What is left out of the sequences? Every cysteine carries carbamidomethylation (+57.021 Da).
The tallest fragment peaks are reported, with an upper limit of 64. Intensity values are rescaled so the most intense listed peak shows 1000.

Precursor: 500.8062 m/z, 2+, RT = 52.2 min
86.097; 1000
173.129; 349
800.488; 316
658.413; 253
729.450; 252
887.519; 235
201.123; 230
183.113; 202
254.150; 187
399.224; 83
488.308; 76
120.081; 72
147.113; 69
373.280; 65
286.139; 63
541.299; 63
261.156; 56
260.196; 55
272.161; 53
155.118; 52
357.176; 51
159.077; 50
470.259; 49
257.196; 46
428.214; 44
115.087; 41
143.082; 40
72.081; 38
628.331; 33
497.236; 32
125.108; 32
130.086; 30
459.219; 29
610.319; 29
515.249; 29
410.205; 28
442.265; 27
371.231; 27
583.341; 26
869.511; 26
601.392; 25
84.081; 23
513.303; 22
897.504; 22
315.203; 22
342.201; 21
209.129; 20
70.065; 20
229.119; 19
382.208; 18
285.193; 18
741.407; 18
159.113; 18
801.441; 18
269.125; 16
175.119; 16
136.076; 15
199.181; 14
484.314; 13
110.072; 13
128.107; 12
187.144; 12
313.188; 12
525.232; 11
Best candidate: LSAAGIDLIK
Chance of being right: 99%
Mods: none; Formula: C45H81N11O14; Calculated monoisotopic mass: 999.5964 Da; Precursor error: +1.4 ppm; Bond coverage: 9 of 9; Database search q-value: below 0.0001; Stretches of unproven order: none
Peak assignments: 86.10 immonium L/I; 173.13 a2; 800.49 y8; 658.41 y6; 729.45 y7; 887.52 y9; 201.12 b2; 183.11 b2-18; 254.15 b3-18; 399.22 int GIDL; 488.31 y4; 147.11 y1; 373.28 y3; 286.14 int GID; 260.20 y2; 272.16 b3; 357.18 int AGID; 159.08 int SA; 115.09 int AA-28; 143.08 int AA; 628.33 b7; 130.09 y1-17; 610.32 b7-18; 869.51 y9-18; 601.39 y5; 84.08 immonium K-17; 513.30 b6; 342.20 int IDL; 229.12 int ID; 382.21 b5-18; 741.41 b8; 313.19 int AAGI

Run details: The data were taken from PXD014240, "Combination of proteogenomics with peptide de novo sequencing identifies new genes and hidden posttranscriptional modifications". The material is from Sordaria macrospora. Recorded for this sample: strain: R19027 (wild type); genotype: wild type; genome: PRJNA391581; material: mycelium; time: 7 days; medium: BMM liquid medium; method: trypsin digestion, pH 8. Proteolytic enzyme: trypsin.